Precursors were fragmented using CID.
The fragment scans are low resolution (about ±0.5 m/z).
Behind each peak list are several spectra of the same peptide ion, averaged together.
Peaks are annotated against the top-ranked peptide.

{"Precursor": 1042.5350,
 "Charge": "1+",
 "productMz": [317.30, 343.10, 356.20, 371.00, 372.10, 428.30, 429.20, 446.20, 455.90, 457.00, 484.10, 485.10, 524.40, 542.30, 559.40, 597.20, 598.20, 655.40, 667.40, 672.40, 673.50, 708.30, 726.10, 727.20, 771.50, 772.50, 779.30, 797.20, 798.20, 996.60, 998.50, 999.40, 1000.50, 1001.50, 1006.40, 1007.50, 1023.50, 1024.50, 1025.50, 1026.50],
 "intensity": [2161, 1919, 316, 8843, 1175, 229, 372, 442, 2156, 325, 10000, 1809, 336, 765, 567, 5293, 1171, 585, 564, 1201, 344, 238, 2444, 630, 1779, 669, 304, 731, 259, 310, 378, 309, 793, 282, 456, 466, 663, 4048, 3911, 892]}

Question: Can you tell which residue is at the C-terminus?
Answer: Arginine (R).

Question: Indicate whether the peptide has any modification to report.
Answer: Yes, cyclised carbamidomethylation on C1.

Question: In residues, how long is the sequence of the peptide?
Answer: Its length is 9 residues.

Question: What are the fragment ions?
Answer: 484.10 = b4+, 371.00 = b3+, 597.20 = b5+, 1024.50 = precursor-H2O+, 726.10 = b6+, 317.30 = y3+, 343.10 = a3+, 485.10 = b4+ isotope, 771.50 = y7+, 672.40 = y6+, 372.10 = b3+ isotope, 598.20 = b5+ isotope, 772.50 = y7+ isotope, 727.20 = b6+ isotope, 673.50 = y6+ isotope, 779.30 = b7-H2O+

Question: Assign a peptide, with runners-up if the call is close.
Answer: C[Pyro-carbamidomethyl]QVLLEAAR
Assignment confidence: secure
Also possible: nothing close

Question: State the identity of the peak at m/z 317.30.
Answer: m/z 317.30 is identified as y3+, representing the last 3 residues (AAR), charge 1+.